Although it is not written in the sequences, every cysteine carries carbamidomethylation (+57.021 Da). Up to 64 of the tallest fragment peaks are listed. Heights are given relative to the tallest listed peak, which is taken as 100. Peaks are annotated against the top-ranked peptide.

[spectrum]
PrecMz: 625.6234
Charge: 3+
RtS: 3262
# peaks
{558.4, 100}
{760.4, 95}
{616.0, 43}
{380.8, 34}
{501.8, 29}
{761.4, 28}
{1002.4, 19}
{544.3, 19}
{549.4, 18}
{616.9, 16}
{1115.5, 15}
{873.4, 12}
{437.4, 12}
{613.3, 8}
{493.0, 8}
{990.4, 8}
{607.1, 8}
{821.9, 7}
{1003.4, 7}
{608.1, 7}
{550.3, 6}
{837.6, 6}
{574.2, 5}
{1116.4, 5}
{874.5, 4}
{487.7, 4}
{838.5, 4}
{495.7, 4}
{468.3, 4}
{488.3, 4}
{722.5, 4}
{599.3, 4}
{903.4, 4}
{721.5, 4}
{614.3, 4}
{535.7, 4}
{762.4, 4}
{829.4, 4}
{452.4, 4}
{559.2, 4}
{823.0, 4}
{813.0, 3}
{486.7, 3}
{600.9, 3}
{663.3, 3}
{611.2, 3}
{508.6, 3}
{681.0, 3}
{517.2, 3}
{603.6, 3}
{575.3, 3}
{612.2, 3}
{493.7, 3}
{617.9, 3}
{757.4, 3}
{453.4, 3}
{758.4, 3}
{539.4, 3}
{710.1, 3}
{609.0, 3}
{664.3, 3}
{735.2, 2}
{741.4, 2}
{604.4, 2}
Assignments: y6 at 663.3 | y7 at 760.4 | y7²⁺ at 380.8 | y8 at 873.4 | y8²⁺ at 437.4 | y9²⁺ at 486.7 | y14²⁺ at 813.0 | b7 at 903.4 | b8 at 1002.4 | b8²⁺ at 501.8 | b9 at 1115.5 | b9²⁺ at 558.4 | b14²⁺ at 829.4 | b9-H2O²⁺ at 549.4 | y7 iso1 at 761.4 | y8 iso1 at 874.5 | b8 iso1 at 1003.4 | b9 iso1 at 1116.4
Ranked matches: {"SYEHEQEVLPEQGMAK": 0.99}
Modifications: none
Formula: C80H123N21O29S
Error: -1.7 ppm
Share of listed intensity explained: 61%
Cleavages seen: 6 of 15
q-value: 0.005
Organism: Magallana gigas
Precursor neutral mass: 1873.848 Da
Stretches of unproven order: S1-Y2, E3-E7, E11-M14, A15-K16

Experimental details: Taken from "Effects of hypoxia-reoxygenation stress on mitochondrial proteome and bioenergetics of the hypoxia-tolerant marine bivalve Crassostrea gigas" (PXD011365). The sample was sourced from Magallana gigas. Sample conditions: material: gill mitochondria; extract: phosphoprotein-enriched mitochondrial proteins. Digested with trypsin. The fragments were produced by CID. The fragment scans are low resolution (about ±0.5 m/z).